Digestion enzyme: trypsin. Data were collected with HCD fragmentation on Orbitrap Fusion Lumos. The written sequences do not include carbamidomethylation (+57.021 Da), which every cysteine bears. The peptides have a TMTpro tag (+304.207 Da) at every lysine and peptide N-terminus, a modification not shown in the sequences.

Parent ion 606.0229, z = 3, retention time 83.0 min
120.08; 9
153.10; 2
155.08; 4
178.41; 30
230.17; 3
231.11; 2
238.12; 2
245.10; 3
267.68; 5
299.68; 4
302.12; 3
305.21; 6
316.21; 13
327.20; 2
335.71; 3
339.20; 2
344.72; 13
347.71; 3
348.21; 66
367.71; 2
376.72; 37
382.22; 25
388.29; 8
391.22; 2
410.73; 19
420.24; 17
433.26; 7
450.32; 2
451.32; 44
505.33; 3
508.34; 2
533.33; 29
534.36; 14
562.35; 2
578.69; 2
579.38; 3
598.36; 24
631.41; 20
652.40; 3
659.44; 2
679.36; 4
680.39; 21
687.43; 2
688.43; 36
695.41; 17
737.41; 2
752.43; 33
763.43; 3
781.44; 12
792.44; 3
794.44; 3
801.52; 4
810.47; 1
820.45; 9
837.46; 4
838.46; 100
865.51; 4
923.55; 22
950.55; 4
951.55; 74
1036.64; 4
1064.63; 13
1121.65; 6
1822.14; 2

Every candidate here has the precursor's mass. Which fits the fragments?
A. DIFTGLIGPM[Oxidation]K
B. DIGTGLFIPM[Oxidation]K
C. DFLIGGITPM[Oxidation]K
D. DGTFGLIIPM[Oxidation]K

(A)

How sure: confident, 99%
Labelled peaks: 120.08 -> F immonium, 155.08 -> internal-GP, 245.10 -> internal-PM[Oxidation], 267.68 -> y2-CH4SO++, 299.68 -> y2++, 302.12 -> internal-GPM[Oxidation], 305.21 -> intact tag, 316.21 -> y3-CH4SO++, 344.72 -> y4-CH4SO++, 348.21 -> y3++, 376.72 -> y4++, 420.24 -> b1+, 433.26 -> y5++, 451.32 -> y1+, 505.33 -> a2+, 533.33 -> b2+, 534.36 -> y2-CH4SO+, 598.36 -> y2+, 631.41 -> y3-CH4SO+, 652.40 -> a3+, 680.39 -> b3+, 688.43 -> y4-CH4SO+, 695.41 -> y3+, 752.43 -> y4+, 763.43 -> b4-H2O+, 781.44 -> b4+, 801.52 -> y5-CH4SO+, 810.47 -> a5+, 820.45 -> b5-H2O+, 838.46 -> b5+, 865.51 -> y5+, 923.55 -> a6+, 951.55 -> b6+, 1036.64 -> a7+, 1064.63 -> b7+, 1121.65 -> b8+